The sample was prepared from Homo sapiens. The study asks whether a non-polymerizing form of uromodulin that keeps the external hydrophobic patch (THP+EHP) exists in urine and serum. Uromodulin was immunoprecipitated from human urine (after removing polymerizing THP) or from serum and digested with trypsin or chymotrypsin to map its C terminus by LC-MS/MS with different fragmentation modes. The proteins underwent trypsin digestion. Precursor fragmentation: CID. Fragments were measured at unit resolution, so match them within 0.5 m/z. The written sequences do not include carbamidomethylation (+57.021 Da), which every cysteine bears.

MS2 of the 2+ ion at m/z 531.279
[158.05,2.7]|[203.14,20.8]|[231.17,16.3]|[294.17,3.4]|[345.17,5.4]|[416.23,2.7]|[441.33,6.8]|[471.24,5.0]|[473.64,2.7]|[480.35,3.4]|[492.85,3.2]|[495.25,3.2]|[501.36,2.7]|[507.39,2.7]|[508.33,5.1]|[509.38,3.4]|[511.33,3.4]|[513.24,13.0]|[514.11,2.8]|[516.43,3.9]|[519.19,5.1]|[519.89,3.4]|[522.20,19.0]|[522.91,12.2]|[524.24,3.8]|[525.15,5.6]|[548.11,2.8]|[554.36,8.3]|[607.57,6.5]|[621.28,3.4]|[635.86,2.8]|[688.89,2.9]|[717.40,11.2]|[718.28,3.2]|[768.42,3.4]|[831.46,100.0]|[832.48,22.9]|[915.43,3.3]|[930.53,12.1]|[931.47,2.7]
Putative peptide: MVNYIFFK
Confidence: 99%
Intensity explained: 73%
Bond coverage: 7 of 7
From protein: Plasma serine protease inhibitor (SERPINA5, P05154)
Position in protein: 199-206
Order not shown by the fragments: none
Interpreted peaks: a2 at 203.14, b2 at 231.17, y2 at 294.17, b3 at 345.17, y6++ at 416.23, y3 at 441.33, a4 at 480.35, b4 at 508.33, parent-H2O++ at 522.20, y4 at 554.36, b5 at 621.28, y5 at 717.40, y5 M+1 at 718.28, b6 at 768.42, y6 at 831.46, y6 M+1 at 832.48, b7 at 915.43, y7 at 930.53, y7 M+1 at 931.47